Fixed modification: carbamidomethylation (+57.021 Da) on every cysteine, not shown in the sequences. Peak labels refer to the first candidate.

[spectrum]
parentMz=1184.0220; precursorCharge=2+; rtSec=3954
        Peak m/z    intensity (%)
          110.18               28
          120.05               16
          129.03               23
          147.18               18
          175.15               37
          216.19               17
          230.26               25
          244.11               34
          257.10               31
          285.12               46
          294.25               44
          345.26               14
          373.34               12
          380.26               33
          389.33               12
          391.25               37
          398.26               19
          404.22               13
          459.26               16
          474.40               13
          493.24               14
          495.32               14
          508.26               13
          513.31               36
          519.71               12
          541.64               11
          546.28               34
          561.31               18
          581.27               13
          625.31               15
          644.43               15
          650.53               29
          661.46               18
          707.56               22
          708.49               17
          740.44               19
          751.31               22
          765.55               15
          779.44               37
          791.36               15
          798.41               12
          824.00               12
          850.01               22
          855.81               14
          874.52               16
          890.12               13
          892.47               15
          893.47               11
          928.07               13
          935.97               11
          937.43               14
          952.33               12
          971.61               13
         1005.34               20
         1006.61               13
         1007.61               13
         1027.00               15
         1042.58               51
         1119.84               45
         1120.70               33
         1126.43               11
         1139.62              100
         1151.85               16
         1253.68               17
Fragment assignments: y1+ +K (147.18); y2+ +M[Oxidation] (294.25); y5+ +SED (625.31); y9++ (581.27); y15++ (928.07); b2+ +HF (285.12); b3+ +I (398.26); b4+ +D (513.31); b6+ +HE (779.44); b7+ +I (892.47); b8+ +N (1006.61); b13++ (798.41); y3-H2O+ (391.25); b3-H2O+ (380.26); b4-H2O+ (495.32); b7-H2O+ (874.52); a2+ (257.10); Imm-F (120.05)
Sequences that fit:
1. HFIDHEINSIQNFM[Oxidation]SEDM[Oxidation]K (near certain, 99%)
Theoretical neutral mass: 2366.0307 Da | Precursor error: -0.5 ppm | Order not fixed by the main ion series: H1-F2, H5-E6, S9-I10, Q11-F13, S15-D17

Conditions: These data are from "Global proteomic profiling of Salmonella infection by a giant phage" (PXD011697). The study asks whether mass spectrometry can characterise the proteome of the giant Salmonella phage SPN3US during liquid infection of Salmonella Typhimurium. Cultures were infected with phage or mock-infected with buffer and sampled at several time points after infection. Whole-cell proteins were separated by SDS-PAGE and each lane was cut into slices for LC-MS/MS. Conditions of this sample: organism: Salmonella enterica serovar Typhimurium; material: cells; medium: M9CA medium with glucose. Protease: trypsin. Instrument | Orbitrap Fusion Lumos. The fragment scans are low resolution (about ±0.5 m/z).